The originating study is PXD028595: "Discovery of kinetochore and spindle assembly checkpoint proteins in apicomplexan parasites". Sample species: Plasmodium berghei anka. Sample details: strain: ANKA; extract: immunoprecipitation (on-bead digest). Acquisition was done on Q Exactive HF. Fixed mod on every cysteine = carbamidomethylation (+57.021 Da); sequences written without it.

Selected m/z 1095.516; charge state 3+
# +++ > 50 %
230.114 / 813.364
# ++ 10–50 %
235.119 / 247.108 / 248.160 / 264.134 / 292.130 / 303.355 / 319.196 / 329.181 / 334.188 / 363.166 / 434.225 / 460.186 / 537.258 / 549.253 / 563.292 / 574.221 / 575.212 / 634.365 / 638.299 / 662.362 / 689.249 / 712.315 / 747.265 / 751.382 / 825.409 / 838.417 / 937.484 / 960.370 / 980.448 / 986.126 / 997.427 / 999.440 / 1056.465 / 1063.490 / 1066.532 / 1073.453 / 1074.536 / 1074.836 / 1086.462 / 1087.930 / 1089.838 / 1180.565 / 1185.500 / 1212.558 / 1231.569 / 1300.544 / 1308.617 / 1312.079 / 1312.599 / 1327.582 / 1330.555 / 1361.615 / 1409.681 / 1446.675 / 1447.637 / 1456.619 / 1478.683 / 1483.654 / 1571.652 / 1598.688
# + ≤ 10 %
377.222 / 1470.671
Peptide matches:
1. TQVPHVYTM(+15.99)SPTKEEMTQNEVSITCMVK: moderate
2. TQVPHVYTMSPTKEEM(+15.99)TQNEVSITCMVK: very weak
Precursor neutral mass: 3283.526 Da
Peak labels (first sequence): {"230.114": "b2", "329.181": "b3", "334.188": "int(VPH)", "377.222": "y3", "537.258": "y4", "563.292": "b5", "634.365": "a6", "638.299": "y5", "662.362": "b6", "751.382": "y6", "838.417": "y7", "937.484": "y8", "980.448": "b17-NH3^2+", "986.126": "y25^3+", "1056.465": "b9-NH3", "1066.532": "y9", "1089.838": "precursor-NH3^3+", "1180.565": "y10", "1308.617": "y11", "1312.079": "y22^2+", "1312.599": "y22^2+ M+1", "1361.615": "y23^2+", "1409.681": "y12", "1446.675": "y25-CH4SO^2+", "1478.683": "y25^2+"}